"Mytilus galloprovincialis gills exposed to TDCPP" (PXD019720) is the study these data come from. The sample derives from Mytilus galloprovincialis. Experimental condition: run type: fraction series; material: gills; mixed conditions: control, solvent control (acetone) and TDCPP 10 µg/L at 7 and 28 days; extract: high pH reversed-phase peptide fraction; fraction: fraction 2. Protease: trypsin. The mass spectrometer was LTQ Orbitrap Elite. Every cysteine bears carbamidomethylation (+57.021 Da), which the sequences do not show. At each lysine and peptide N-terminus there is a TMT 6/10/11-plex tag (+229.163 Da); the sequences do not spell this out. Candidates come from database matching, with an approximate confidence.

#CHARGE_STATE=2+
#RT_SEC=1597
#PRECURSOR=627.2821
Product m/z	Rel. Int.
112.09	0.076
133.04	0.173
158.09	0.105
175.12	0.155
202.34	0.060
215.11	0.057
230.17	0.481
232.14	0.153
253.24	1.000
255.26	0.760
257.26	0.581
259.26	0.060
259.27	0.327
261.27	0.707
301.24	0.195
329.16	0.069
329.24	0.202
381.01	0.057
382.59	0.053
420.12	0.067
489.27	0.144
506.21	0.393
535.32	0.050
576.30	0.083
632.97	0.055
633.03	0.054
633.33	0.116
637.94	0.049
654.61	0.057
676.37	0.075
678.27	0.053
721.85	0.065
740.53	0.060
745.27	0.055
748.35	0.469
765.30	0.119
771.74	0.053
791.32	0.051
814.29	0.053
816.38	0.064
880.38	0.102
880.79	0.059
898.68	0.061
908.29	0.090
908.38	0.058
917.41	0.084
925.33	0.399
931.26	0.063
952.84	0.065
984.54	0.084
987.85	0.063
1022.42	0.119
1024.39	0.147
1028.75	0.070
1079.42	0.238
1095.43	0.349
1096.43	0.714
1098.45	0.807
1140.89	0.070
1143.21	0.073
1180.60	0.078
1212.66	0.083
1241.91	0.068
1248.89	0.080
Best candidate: VCSGN[Deamidated]CNGR
Confidence: 99%
Other candidates: nothing close
Monoisotopic mass: 1252.5491 Da; Precursor mass error: +0.4 ppm; Cleavages seen: 8 of 8
What each peak is: 175.12 is y1 +R, 232.14 is y2 +G, 506.21 is y4 +CN, 678.27 is y6 +GN[Deamidated], 765.30 is y7 +S, 925.33 is y8 +C, 329.24 is b1 +V, 489.27 is b2 +C, 576.30 is b3 +S, 633.33 is b4 +G, 748.35 is b5 +N[Deamidated], 908.38 is b6 +C, 1022.42 is b7 +N, 158.09 is y1-NH3, 215.11 is y2-NH3, 329.16 is y3-NH3, 908.29 is y8-NH3, 301.24 is a1, 420.12 is int(CSGN[Deamidated]), 112.09 is imm. R-NH3, 133.04 is imm. C(cam), 230.17 is whole tag